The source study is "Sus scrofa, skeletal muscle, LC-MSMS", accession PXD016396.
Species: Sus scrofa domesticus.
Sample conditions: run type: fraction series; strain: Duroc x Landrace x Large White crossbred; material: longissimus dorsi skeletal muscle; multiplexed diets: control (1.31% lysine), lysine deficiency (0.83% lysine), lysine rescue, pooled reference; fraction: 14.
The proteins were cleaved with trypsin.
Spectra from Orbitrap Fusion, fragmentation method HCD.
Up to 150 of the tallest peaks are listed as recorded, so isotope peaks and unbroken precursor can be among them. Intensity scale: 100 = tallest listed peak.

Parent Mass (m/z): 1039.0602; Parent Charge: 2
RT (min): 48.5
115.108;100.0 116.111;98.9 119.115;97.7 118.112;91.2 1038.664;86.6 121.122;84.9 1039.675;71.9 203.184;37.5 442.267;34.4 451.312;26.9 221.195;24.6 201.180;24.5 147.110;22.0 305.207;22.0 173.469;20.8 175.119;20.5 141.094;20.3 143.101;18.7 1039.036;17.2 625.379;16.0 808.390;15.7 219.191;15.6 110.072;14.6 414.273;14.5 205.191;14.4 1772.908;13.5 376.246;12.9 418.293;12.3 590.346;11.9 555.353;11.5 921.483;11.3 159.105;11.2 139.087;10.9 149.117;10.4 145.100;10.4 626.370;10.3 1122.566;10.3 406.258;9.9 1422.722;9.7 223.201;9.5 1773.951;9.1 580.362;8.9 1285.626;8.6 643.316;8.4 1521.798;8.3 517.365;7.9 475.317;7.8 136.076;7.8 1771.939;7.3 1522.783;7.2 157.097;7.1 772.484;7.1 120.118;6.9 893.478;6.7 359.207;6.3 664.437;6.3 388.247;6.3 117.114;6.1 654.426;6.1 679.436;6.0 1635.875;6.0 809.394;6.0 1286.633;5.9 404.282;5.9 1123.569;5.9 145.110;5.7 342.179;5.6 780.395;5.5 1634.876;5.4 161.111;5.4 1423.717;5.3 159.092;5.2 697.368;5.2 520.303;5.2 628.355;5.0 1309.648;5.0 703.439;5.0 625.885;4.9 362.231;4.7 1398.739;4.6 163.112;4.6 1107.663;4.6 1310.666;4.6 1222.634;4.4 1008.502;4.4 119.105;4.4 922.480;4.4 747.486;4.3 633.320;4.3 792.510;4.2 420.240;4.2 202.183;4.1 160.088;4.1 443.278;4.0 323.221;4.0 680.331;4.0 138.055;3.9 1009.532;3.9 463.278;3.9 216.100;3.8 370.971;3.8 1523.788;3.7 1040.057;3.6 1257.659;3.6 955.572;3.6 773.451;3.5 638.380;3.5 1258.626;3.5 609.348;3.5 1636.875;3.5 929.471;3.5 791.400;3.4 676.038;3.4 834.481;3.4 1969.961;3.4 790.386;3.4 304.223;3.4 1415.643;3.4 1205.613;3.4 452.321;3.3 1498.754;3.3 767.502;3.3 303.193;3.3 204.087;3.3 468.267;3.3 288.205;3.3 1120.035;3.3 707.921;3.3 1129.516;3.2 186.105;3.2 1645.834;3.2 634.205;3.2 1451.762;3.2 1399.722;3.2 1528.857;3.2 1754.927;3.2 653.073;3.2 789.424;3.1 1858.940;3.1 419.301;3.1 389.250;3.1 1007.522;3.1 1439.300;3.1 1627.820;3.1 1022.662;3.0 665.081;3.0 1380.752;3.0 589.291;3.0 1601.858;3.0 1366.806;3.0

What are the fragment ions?
y1 +K[iTRAQ8plex] = 451.312; y2 +E = 580.362; y3 +V = 679.436; y4 +I = 792.510; y5 +Y = 955.572; b1 +[iTRAQ8plex]-T = 406.258; b2 +G = 463.278; b3 +G = 520.303; b4 +C[Carbamidomethyl] = 680.331; b5 +Q = 808.390; b6 +I = 921.483; b7 +S = 1008.502; b8 +N = 1122.566; b9 +Y = 1285.626; y8-18^2 = 626.370; y9-17 = 1380.752; b5-18 = 790.386; a5 = 780.395; a6 = 893.478; Y immonium = 136.076; tag reporter = 115.108; tag reporter = 116.111; tag reporter = 117.114; tag reporter = 118.112; tag reporter = 119.105; tag reporter = 119.115; tag reporter = 120.118; tag reporter = 121.122; b5 M+1 = 809.394; b6 M+1 = 922.480; b8 M+1 = 1123.569; b9 M+1 = 1286.633

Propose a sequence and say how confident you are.
* [iTRAQ8plex]-TGGC[Carbamidomethyl]QISNYIVEK[iTRAQ8plex] [very strong]

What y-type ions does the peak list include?
y1, y2, y3, y4 and y5.

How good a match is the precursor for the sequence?
Error -3.7 ppm vs. calculated m/z 1039.0640.